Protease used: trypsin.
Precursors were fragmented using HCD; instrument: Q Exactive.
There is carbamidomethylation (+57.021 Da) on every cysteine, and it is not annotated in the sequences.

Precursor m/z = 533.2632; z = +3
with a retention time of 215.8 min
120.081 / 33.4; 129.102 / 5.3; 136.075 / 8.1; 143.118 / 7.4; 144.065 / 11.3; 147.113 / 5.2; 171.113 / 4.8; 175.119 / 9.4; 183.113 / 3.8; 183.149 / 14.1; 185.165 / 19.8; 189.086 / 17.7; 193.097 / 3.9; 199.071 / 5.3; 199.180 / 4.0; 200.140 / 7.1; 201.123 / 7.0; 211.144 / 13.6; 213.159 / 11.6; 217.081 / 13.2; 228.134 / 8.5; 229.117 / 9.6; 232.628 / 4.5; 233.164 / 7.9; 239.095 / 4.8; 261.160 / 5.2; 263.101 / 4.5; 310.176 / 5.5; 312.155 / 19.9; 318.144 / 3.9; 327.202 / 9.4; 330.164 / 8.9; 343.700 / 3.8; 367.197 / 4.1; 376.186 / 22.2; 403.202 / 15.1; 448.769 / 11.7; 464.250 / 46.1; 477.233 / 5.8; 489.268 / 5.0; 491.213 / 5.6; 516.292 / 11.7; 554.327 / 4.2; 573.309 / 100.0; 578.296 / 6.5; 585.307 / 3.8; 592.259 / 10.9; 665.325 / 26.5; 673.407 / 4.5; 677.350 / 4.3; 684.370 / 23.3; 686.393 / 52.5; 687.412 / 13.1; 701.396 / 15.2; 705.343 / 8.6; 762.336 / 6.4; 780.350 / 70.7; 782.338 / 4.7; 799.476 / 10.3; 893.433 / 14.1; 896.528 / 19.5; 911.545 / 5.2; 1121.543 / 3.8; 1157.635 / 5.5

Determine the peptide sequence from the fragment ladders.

Precursor neutral mass is 1596.768 Da (m/z 533.2632, charge state 3+).

y-ion series, C-terminus onward, starting at 19.018 (water plus a proton):
y1 147.113: +128.095 = K
y2 310.176: +163.063 = Y
y3 367.197: +57.021 = G
y4 464.250: +97.053 = P
y5 578.296: +114.046 = N
y6 665.325: +87.029 = S
y7 780.350: +115.025 = D
y8 893.433: +113.083 = L/I
y10 1121.543: +228.110 = a gap, perhaps D + L/I, or E + V, or M + P
Gap from the last y ion to MH+: 476.23 = residues not identified by this step

In the b series, reading runs from the N-terminus and begins at a proton (1.007):
b2 217.081: +216.074 = a gap, perhaps D + T, or E + S
b3 330.164: +113.083 = L/I
b4 477.233: +147.069 = F
b5 592.259: +115.026 = D
b6 705.343: +113.084 = L/I

Combined: [gap 216.074]LFDLLDSNPGYK. These steps give only the mass of each gap. Any L could be I.

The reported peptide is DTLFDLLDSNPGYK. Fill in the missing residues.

The gap of 216.074 is DT, calculated 216.075.
The whole peptide comes to 1596.767 Da, against 1596.768 measured.

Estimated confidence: 99%
Peak identities:
120.081 immonium F
129.102 y1-H2O
136.075 immonium Y
147.113 y1
189.086 a2
199.071 b2-H2O
217.081 b2
232.628 y4^2+
310.176 y2
312.155 b3-H2O
318.144 int PGY
330.164 b3
367.197 y3
376.186 int LFD
464.250 y4
477.233 b4
489.268 int LFDL
578.296 y5
592.259 b5
665.325 y6
677.350 a6
705.343 b6
762.336 y7-H2O
780.350 y7
893.433 y8
1121.543 y10
Looks chimeric with: VLNLGGFPLIGINNR [z=3] - y1 175.119, b2 213.159, b3 327.202, y3 403.202, b6 554.327, y5 573.309, y6 686.393, b7 701.396, y7 799.476, y8 896.528, y11 1157.635